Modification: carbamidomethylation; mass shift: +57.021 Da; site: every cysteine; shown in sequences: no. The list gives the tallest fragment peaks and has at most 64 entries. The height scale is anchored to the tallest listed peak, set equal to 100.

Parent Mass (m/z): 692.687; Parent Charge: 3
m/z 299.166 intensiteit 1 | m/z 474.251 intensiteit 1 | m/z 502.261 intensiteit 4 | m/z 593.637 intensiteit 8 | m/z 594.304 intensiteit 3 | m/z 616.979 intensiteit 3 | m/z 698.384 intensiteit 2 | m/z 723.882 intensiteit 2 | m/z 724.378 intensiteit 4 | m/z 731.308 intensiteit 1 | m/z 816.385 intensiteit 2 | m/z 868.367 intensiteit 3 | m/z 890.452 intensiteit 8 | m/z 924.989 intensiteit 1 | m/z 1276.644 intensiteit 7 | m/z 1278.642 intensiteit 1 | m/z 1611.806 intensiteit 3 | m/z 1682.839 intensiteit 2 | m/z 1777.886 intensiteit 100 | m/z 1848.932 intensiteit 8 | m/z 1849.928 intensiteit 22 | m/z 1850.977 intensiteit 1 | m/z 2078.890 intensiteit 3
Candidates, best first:
1. (carb)-AIAPAYGIPVVLHTDHCAK - outside chance, 35%
2. something unlisted - favoured, 65%
Observed mass: 2075.039 Da
Peak identities: y6 (731.308), y7 (868.367), y11 (1276.644), y13++ (723.882), y16 (1777.886), y17 (1848.932), y17++ (924.989), y17+++ (616.979), b3 (299.166), internal PAYGI (502.261)

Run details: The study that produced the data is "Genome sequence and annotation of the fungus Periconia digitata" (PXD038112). The sample was sourced from Periconia digitata. Conditions of this sample: strain: Y3 (CNCM I-4278); material: mycelium. The peptides result from digestion with trypsin. MS/MS acquired on timsTOF Pro.